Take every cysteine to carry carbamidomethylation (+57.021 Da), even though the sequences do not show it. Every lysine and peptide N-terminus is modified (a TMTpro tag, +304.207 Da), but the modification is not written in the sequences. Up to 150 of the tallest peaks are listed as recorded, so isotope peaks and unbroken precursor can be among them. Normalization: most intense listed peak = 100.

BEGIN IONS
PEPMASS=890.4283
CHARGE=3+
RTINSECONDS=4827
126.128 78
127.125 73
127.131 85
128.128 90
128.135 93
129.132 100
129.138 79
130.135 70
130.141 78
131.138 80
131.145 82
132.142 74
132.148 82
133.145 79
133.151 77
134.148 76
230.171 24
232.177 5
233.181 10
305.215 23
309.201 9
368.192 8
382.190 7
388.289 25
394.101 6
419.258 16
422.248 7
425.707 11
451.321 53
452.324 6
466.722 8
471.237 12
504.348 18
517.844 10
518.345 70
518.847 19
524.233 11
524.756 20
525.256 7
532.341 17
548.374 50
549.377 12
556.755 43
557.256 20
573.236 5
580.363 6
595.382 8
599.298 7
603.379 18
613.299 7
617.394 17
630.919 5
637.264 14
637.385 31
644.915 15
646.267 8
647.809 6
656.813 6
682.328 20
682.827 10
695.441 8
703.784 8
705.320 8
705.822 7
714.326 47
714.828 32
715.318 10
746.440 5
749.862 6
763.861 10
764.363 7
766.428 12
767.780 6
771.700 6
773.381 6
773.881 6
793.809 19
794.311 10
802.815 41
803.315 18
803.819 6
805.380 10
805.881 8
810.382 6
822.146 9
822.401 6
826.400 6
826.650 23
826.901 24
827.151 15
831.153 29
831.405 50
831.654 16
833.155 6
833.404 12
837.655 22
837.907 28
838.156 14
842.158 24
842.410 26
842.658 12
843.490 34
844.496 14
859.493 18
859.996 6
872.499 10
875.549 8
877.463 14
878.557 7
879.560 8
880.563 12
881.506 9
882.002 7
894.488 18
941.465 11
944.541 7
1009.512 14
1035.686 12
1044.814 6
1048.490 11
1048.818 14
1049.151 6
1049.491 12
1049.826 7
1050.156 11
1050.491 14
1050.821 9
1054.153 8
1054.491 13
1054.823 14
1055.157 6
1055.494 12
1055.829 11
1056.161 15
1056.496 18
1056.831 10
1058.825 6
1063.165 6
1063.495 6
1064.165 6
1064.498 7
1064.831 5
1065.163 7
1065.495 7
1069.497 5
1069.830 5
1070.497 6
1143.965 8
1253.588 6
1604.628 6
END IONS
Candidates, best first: {"SM[Oxidation]SHSFDLSDVTTPES[Phospho]PK": "99%"}
Modified residues: oxidation on M2 and phosphorylation on S16; Formula: C99[13C]14H180N23[15N]4O42PS; Calculated mass: 2668.2589 Da; Error: +1.6 ppm; Bonds covered: 10 of 17; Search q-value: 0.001; Protein match: Protein spire homolog 1 (Spire1, Q52KF3); Protein positions: 243-260; Measured neutral mass: 2668.263 Da; Specificity: one end was not made by the enzyme
Ion assignments:
451.321: y1
548.374: y2
941.465: y5
471.237: y5++
382.190: b4++
425.707: b5++
556.755: b7++
613.299: b8++
656.813: b9++
714.326: b10++
763.861: b11++
617.394: y3-H3PO4
309.201: y3-H3PO4++
746.440: y4-H3PO4
826.400: y4-H2O
843.490: y5-H3PO4
422.248: y5-H3PO4++
944.541: y6-H3PO4
647.809: b9-H2O++
705.320: b10-H2O++
805.380: b12-H2O++
394.101: internal PES[Phospho]
305.215: tag ion
126.128: reporter
127.125: reporter
127.131: reporter
128.128: reporter
128.135: reporter
129.132: reporter
129.138: reporter
130.135: reporter
130.141: reporter
131.138: reporter
131.145: reporter
132.142: reporter
132.148: reporter
133.145: reporter
133.151: reporter
134.148: reporter
452.324: y1 isotope
549.377: y2 isotope
557.256: b7++ isotope
705.822: b10-H2O++ isotope
714.828: b10++ isotope
764.363: b11++ isotope
805.881: b12-H2O++ isotope
844.496: y5-H3PO4 isotope

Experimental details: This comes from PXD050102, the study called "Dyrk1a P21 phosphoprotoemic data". Species: Mus musculus. Whole brains snap-frozen, trypsin-digested, fractionated by solid-phase extraction; phosphopeptides enriched by site-specific antibody immunoaffinity (protein A beads); LC-MS/MS on Orbitrap Fusion. The sample: material: whole brain; time: postnatal day 21; extract: phosphopeptide immunoaffinity enrichment. Cleaved with trypsin. Instrument used: Orbitrap Fusion. Fragmentation used: HCD.